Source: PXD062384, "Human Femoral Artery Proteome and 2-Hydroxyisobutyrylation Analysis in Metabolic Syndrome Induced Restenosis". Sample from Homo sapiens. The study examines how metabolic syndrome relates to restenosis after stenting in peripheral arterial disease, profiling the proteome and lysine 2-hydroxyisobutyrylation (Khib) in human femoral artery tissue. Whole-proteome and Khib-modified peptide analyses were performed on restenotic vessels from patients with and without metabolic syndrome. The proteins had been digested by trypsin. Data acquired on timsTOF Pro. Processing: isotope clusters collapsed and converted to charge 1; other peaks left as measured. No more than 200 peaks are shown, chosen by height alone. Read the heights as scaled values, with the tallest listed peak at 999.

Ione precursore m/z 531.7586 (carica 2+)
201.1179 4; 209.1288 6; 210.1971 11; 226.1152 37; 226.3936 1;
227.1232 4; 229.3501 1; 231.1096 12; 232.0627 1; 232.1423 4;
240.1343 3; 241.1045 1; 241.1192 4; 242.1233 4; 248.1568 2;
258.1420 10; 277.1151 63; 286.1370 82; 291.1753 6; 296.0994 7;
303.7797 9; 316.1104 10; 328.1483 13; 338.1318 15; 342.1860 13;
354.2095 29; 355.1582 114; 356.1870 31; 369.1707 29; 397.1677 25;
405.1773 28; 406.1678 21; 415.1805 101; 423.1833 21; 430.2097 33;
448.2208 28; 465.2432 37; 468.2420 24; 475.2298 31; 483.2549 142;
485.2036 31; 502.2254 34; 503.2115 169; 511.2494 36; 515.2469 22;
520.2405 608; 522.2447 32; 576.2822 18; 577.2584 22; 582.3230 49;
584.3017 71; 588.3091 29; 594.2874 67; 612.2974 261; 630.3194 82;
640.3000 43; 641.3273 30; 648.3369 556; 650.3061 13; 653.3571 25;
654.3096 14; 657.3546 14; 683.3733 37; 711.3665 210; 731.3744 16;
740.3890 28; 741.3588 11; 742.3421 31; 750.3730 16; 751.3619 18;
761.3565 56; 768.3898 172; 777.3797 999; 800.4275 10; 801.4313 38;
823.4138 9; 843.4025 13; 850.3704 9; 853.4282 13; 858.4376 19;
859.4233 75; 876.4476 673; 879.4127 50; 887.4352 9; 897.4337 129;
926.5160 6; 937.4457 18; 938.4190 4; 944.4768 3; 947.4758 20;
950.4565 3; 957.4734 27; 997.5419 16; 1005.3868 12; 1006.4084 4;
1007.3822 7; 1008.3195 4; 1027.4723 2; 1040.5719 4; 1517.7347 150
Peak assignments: y3 +QEF 423.1833, y4 +P 520.2405, y5 +K 648.3369, y6 +E 777.3797, y7 +V 876.4476, y8 +A 947.4758, b3 +DAV 286.1370, b4 +E 415.1805, b7 +KPQ 768.3898, b8 +E 897.4337, y2-H2O 277.1151, y3-H2O 405.1773, y4-H2O 502.2254, y4-NH3 503.2115, y5-H2O 630.3194, y7-H2O 858.4376, y7-NH3 859.4233, y7-NH3²⁺ 430.2097, y8-H2O²⁺ 465.2432, b4-H2O 397.1677, b7-H2O 750.3730, b7-NH3 751.3619, b8-H2O 879.4127, a3 258.1420, EKPQ internal 483.2549
Peptide matches:
1) DAVEKPQEF, confident
Mods: none | Elemental formula: C47H71N11O17 | Calculated mass: 1061.5029 Da | Mass error: -0.3 ppm | Observed mass: 1061.503 Da | Cleavage: one end was not made by the enzyme | Residues the ladder does not order: none